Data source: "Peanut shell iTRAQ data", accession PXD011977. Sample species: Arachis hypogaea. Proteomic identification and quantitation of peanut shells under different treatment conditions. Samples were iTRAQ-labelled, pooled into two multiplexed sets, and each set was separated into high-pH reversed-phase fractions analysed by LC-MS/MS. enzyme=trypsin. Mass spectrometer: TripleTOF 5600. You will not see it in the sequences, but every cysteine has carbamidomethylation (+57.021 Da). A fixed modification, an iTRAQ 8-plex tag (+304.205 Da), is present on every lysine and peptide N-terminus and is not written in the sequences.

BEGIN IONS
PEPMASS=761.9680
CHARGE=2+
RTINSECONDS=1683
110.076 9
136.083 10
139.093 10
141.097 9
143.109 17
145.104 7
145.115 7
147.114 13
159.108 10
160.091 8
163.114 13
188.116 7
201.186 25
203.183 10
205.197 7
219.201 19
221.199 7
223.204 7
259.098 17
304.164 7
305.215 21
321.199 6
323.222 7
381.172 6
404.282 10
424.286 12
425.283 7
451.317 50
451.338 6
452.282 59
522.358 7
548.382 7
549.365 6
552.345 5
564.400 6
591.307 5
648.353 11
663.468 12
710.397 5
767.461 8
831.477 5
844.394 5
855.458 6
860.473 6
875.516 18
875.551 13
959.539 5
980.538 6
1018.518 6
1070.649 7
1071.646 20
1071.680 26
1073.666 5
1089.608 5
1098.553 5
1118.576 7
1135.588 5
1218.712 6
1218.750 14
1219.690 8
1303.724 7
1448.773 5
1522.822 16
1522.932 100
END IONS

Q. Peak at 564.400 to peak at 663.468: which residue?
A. The separation is 99.068, consistent with valine (V) at residue mass 99.068.

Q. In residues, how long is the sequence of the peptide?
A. 8 amino acid residues.

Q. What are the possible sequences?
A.
#1 FPVPDVIK (probable, 95%)

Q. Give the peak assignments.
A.
* 424.286 = a1+
* 451.317 = y1+
* 452.282 = b1+
* 564.400 = y2+
* 663.468 = y3+
* 860.473 = b5+
* 875.551 = y5+
* 959.539 = b6+
* 1071.680 = y7+
* 1522.932 = precursor+

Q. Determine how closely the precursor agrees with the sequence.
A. theoretical_mz=761.9763; error=-10.9 ppm.